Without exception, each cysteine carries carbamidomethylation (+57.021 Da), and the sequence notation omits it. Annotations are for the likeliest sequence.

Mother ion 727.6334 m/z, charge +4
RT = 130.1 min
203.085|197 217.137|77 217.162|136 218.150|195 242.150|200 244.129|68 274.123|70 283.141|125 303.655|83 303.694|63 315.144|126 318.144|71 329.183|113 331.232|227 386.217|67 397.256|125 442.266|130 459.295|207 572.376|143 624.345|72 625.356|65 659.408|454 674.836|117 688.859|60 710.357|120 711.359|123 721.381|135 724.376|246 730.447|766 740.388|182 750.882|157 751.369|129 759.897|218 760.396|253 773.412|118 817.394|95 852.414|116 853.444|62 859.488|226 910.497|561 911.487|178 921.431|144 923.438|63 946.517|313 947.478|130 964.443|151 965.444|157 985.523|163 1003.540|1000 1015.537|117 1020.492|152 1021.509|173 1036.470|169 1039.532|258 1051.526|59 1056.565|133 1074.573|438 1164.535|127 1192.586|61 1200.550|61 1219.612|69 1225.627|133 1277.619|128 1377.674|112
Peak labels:
| m/z | ion |
|---|---|
| 203.085 | int. AM |
| 218.150 | y2 |
| 242.150 | int. LQ |
| 244.129 | int. DK |
| 274.123 | int. AAM |
| 318.144 | b3-18 |
| 329.183 | int. SLQ |
| 331.232 | y3 |
| 442.266 | y4-17 |
| 459.295 | y4 |
| 572.376 | y5 |
| 659.408 | y6 |
| 688.859 | b12^2+ |
| 724.376 | b13^2+ |
| 730.447 | y7 |
| 750.882 | b14-18^2+ |
| 751.369 | b14-17^2+ |
| 759.897 | b14^2+ |
| 760.396 | b14^2+ M+1 |
| 852.414 | b16-17^2+ |
| 859.488 | y8 |
| 921.431 | b8 |
| 946.517 | y9 |
| 985.523 | y10-18 |
| 1003.540 | y10 |
| 1036.470 | b9 |
| 1056.565 | y11-18 |
| 1074.573 | y11 |
| 1164.535 | b10 |
| 1277.619 | b11 |
What it could be:
1. ATYTQEQVDKIVAAMALAGSEASLQLAK (0.99)
Modified residues: none | Elemental formula: C126H211N33O43S | Calculated mass: 2906.5059 Da | Intensity explained: 61% | Bonds covered: 17 of 27 | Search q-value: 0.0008 | From protein: Aldehyde-alcohol dehydrogenase (adhE, A0AAX1K2M4) | Taxon: Streptococcus mutans | Order not fixed by the main ion series: A1-V8, M15-L17, A27-K28

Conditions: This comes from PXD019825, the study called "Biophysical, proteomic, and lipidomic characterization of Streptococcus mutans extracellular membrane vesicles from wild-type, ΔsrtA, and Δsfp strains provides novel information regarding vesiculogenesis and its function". This sample is of Streptococcus mutans serotype C origin. Sample conditions: material: cytoplasmic membrane; medium: Terleckyj defined medium; genotype: wild type. Protease used: trypsin. Acquisition instrument: Q Exactive HF.